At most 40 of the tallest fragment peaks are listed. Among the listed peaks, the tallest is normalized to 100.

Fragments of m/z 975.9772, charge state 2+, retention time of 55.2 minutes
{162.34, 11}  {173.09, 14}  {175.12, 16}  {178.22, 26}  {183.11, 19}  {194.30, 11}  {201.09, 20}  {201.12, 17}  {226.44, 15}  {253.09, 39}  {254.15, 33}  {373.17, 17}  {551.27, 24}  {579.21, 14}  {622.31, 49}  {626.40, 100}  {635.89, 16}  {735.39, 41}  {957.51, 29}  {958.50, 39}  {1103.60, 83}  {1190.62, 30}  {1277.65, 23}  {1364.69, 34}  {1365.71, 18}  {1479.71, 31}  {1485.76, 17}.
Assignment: VTAEADSSSPTGILATSESK 90%
Bond coverage: 9 of 19
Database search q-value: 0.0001
Taxon: Homo sapiens
Neutral mass: 1949.940 Da
Residues the ladder does not order: V1-T2, A3-A5, P10-I13, T16-K20
Assignments:
m/z 173.09: internal-TA
m/z 183.11: b2-H2O+
m/z 201.09: internal-AE
m/z 201.12: b2+
m/z 254.15: b3-H2O+
m/z 373.17: internal-TAEA
m/z 551.27: y5+
m/z 622.31: y6+
m/z 735.39: y7+
m/z 1103.60: y11+
m/z 1190.62: y12+
m/z 1277.65: y13+
m/z 1364.69: y14+
m/z 1479.71: y15+

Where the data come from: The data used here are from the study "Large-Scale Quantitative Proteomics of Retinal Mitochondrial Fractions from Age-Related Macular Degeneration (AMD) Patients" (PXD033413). This sample is of Homo sapiens origin. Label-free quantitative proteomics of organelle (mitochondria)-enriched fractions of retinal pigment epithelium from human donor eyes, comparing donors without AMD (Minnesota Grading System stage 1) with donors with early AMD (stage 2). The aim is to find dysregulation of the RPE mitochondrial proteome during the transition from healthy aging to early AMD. Recorded for this sample: material: retinal pigment epithelium, organelle-enriched fraction; clinical group: early AMD (Minnesota Grading System stage 2). Digest: trypsin. The experiment used Orbitrap Fusion Lumos as its mass spectrometer.